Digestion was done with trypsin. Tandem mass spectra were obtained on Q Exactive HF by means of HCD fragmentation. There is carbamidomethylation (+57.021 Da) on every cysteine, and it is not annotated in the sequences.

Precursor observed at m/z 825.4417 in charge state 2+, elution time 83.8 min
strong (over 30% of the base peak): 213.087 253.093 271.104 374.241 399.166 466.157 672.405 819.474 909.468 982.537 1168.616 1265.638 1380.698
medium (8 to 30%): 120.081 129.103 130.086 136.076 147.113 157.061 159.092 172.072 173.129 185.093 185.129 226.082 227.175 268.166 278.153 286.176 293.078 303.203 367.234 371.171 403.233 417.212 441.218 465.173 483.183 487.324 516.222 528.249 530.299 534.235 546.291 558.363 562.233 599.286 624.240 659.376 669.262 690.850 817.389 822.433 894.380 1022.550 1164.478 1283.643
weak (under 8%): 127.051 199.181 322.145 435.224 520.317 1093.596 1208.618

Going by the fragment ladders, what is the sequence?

The precursor sits at m/z 825.4417 with charge 2+, so the neutral mass is 1648.869 Da.

y series (read from the C-terminus; start 19.018, water plus a proton):
y1 147.113: +128.095 = K
y? 403.233: +256.120 = tentatively Q + Q
y? 546.291: +143.058 = E(+14.02)
y? 659.376: +113.085 = L/I
y? 822.433: +163.057 = Y
y? 909.468: +87.035 = S
y? 1022.550: +113.082 = L/I
y? 1093.596: +71.046 = A
y? 1208.618: +115.022 = D
y? 1265.638: +57.020 = G
Intact peptide (MH+) less the final y ion: 384.24 = an unassigned stretch

Beginning at a proton (1.007), read the b ions from the N-terminus:
b2 185.129: +184.122 = a gap, perhaps A + L/I
b3 286.176: +101.047 = T

Given the precursor mass, the b ion at 286.176 and the y ion at 1265.638 break bonds that are 99.07 apart: V

Combined: (184.122 Da)TVGDALSYLE[Methyl](256.120 Da)K. These steps give only the mass of each gap. Mass does not tell L from I, so L stands for either.

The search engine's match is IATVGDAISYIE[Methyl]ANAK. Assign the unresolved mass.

184.122 = IA (calculated 184.121)
256.120 = ANA (calculated 256.117)
Total: 1648.867 Da calculated, 1648.869 Da from the precursor.

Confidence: 0.90
Assignments:
147.11  y1
403.23  y4
546.29  y5
659.38  y6
822.43  y7
909.47  y8
1022.55  y9
1093.60  y10
1208.62  y11
1265.64  y12
185.13  b2
286.18  b3
129.10  y1-H2O
130.09  y1-NH3
268.17  b3-H2O
367.23  b4-H2O
136.08  Imm-Y